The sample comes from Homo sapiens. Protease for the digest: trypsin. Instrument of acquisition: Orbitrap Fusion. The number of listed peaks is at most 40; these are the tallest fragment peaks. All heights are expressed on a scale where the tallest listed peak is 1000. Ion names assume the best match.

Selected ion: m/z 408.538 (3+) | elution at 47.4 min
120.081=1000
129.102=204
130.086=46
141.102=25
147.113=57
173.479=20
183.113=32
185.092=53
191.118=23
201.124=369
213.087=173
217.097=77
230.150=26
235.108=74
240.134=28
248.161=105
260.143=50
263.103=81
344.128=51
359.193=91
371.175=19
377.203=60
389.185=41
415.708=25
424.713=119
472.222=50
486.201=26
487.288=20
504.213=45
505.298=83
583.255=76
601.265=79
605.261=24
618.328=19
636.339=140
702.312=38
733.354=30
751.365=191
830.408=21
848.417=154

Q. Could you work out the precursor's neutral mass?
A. By the relation M = (m/z − 1.00728) × 3, M is 1222.592 Da.

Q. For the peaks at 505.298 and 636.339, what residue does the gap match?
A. The gap amounts to 131.041; the matching residue is methionine (M) at residue mass 131.040.

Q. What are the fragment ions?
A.
ion	m/z
F immonium	120.081
y(1)-H2O	129.102
y(6)	751.365
internal-PD	213.087
y(7)	848.417
y(5)	636.339
y(7)++	424.713
y(2)	248.161
y(3)-H2O	359.193
y(4)	505.298
b(2)	263.103
internal-PDMKE	601.265
a(2)	235.108
y(3)	377.203
y(1)	147.113
internal-PD-CO	185.092
internal-PDM	344.128
internal-MK	260.143
internal-PDMK	472.222
y(1)-NH3	130.086
internal-DMKE	504.213
internal-MKE	389.185
internal-PDMKET	702.312
y(6)-H2O	733.354
y(2)-H2O	230.150
y(7)-H2O++	415.708
y(7)-H2O	830.408
y(4)-H2O	487.288
y(5)-H2O	618.328
internal-MKE-H2O	371.175

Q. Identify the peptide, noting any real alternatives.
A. FDLPDMKETK (99%)

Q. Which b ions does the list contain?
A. b2.

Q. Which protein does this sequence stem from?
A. Interferon-induced, double-stranded RNA-activated protein kinase (EIF2AK2, P19525), residues 247 to 256.

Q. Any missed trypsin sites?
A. After K7; 1 in total.